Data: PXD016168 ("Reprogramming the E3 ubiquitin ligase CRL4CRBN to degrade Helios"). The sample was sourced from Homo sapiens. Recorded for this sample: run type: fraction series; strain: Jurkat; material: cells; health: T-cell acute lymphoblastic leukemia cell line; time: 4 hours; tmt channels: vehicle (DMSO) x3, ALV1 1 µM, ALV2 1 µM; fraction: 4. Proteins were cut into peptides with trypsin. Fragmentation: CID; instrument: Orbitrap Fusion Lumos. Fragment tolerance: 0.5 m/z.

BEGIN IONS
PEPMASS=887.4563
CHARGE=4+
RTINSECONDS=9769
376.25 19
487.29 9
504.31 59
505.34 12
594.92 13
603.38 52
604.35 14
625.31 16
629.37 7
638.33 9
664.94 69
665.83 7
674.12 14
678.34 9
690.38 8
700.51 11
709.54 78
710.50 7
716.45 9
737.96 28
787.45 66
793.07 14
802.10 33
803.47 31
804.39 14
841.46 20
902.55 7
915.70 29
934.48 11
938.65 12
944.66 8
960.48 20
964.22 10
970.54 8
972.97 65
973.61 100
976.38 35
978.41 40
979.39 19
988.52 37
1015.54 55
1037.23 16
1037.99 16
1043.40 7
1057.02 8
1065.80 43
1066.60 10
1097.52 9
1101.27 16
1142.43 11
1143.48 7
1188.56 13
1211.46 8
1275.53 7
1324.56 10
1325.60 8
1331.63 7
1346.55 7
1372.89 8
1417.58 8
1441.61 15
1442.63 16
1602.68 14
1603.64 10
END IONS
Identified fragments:
376.25: y1 +K(tmt)
504.31: y2 +Q
603.38: y3 +V
716.45: y4 +L
803.47: y5 +S
902.55: y6 +V
1015.54: y7 +L
972.97: y15++
1037.23: y16++ +Q
1065.80: y17++ +G
1101.27: y18++ +A
978.41: b7
1188.56: b9 +PL
594.92: b9++
1275.53: b10 +S
638.33: b10++
1346.55: b11 +A
1417.58: b12 +A
709.54: b12++
1602.68: b14 +GQ
802.10: b14++
1372.89: b24++
487.29: y2-NH3
964.22: y15-H2O++
960.48: b7-H2O
793.07: b14-H2O++
841.46: b15-H2O++
1057.02: y17-NH3++ or y17-H2O++
505.34: y2 isotope
604.35: y3 isotope
979.39: b7 isotope
1603.64: b14 isotope
Proposed peptide: (tmt)-TQEDTSSPLSAAGQPENMDSQQLVSLVQK(tmt) [99%]
Elemental formula: C143[13C]8H250N38[15N]2O55S | Calculated monoisotopic mass: 3545.7925 Da | Mass error: +1.0 ppm | Share of listed intensity explained: 54% | Observed mass: 3545.796 Da